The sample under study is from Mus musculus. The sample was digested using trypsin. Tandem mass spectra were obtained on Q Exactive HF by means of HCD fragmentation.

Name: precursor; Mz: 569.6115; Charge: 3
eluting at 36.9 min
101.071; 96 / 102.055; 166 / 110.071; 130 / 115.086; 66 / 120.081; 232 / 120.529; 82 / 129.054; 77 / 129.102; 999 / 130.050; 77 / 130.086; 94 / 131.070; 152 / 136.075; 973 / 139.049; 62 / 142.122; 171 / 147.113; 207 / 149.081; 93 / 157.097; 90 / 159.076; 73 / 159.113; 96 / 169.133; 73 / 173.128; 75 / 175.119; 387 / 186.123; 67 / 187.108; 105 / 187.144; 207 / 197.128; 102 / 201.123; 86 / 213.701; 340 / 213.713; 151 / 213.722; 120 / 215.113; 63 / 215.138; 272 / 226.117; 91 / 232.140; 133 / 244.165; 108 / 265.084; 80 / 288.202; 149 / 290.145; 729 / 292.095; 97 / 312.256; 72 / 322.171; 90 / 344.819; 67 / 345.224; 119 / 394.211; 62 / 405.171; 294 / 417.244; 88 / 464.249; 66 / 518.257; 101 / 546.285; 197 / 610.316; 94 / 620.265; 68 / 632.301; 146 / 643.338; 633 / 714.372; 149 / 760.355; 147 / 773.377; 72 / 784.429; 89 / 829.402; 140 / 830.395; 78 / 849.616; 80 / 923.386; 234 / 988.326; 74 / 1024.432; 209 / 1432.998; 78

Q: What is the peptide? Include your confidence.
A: ELKEQYSDAPEEIR (very strong)

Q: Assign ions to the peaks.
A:
| m/z | ion |
|---|---|
| 136.075 | immonium Y |
| 643.338 | y5 |
| 175.119 | y1 |
| 215.138 | a2 |
| 546.285 | y4 |
| 102.055 | a1 |
| 714.372 | y6 |
| 288.202 | y2 |
| 829.402 | y7 |
| 101.071 | immonium Q |
| 610.316 | b5-18 |
| 322.171 | y5^2 |
| 417.244 | y3 |
| 773.377 | b6-18 |

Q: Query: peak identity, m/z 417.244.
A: m/z 417.244 = y3; the last 3 residues (EIR), charge 1+.

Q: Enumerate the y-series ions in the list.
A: y1, y2, y3, y4, y5, y6 and y7.

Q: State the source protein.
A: Neuroguidin (Ngdn, Q9DB96), residues 208 to 221.